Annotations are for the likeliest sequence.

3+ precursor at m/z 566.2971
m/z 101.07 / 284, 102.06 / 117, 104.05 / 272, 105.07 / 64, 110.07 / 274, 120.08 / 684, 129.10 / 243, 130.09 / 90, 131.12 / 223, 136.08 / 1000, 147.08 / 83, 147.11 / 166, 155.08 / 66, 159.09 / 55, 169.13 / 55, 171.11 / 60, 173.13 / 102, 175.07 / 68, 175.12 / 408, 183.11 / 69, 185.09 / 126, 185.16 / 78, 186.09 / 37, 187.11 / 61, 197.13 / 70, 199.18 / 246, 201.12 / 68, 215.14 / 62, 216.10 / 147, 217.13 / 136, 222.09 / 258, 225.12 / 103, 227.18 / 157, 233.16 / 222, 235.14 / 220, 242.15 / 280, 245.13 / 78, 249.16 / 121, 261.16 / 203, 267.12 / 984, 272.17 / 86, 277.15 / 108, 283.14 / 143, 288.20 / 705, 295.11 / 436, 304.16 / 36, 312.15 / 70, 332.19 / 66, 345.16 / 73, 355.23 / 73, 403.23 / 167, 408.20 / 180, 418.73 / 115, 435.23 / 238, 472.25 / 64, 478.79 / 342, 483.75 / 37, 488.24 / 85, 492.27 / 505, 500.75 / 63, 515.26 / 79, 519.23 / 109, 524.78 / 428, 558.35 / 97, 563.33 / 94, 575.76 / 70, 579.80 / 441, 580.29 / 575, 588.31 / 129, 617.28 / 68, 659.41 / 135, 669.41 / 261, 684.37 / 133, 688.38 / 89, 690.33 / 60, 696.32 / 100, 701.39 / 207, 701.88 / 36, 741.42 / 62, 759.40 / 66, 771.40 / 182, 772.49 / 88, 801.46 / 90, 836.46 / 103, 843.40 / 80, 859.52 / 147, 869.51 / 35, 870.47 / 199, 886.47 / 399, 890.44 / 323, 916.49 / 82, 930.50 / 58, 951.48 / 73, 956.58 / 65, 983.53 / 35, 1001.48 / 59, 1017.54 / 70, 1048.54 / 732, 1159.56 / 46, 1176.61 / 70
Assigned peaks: 175.12: y_1 +R | 435.23: y_3 +PY | 563.33: y_4 +K | 836.46: y_7 +SSV | 418.73: y_7++ | 951.48: y_8 +D | 1048.54: y_9 +P | 524.78: y_9++ | 1176.61: y_10 +Q | 701.88: y_12++ +LI | 295.11: b_2 +MY | 408.20: b_3 +L | 579.80: y_10-H2O++ | 580.29: y_10-NH3++ | 843.40: b_7-H2O | 267.12: a_2 | 355.23: internal LIQ | 101.07: imm. Q | 104.05: imm. M | 136.08: imm. Y
Ranking:
#1 MYLIQPDSSVKPYR: very strong
Elemental formula: C77H121N19O22S | Calculated mass: 1695.8654 Da | Error: +2.4 ppm | Explained intensity: 37% | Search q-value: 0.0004 | Protein: Fibrinogen beta chain (FGB, P02675) | Taxon: Homo sapiens | Cleavage: one end was not made by the enzyme

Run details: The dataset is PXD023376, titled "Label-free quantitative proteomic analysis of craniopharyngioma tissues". The sample is from Homo sapiens. The sample: material: tumor tissue; clinical group: adamantinomatous craniopharyngioma. Proteolysis was carried out with trypsin. The spectra come from Q Exactive Plus, and fragmentation was by HCD.